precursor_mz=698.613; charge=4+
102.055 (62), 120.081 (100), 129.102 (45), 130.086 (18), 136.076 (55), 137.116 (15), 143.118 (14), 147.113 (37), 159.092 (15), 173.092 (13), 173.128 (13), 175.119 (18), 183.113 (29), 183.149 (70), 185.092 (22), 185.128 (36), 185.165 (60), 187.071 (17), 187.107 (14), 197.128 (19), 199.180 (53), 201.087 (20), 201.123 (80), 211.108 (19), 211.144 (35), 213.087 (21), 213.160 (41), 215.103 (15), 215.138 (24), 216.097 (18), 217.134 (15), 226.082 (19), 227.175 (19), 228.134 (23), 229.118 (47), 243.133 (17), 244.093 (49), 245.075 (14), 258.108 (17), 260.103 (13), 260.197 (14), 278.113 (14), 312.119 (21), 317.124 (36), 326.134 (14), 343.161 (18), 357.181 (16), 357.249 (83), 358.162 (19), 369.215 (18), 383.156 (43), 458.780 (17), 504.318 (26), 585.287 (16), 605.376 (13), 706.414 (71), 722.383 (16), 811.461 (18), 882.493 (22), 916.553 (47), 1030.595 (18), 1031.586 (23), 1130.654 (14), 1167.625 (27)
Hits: {"IVYNNADGTEINEVEVDPITTFPLK": 0.90}
PTMs: none | Calculated monoisotopic mass: 2790.3964 Da | Bond coverage: 9 of 24 | Source protein: Collagen alpha-1(XIV) chain (COL14A1, Q05707) | Position in protein: 567-591 | Species: Homo sapiens | Measured neutral mass: 2790.423 Da | Order not shown by the fragments: I1-V2, Y3-E15, P18-I19
Matched peaks:
imm(E): 102.06
imm(F): 120.08
y_1-H2O: 129.10
y_1-NH3: 130.09
imm(Y): 136.08
y_1: 147.11
a_2: 185.17
b_2: 213.16
int. ADG: 244.09
y_2: 260.20
int. NEV: 343.16
y_3: 357.25
int. EVE: 358.16
y_8++: 458.78
y_4: 504.32
y_6: 706.41
y_8: 916.55
y_9: 1031.59
y_10: 1130.65

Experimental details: The sample analysed here came from Homo sapiens. Conditions of this sample: material: breast tumour tissue (FFPE) spiked with super-SILAC mix. The proteins had been digested by trypsin. Which fragmentation method? HCD.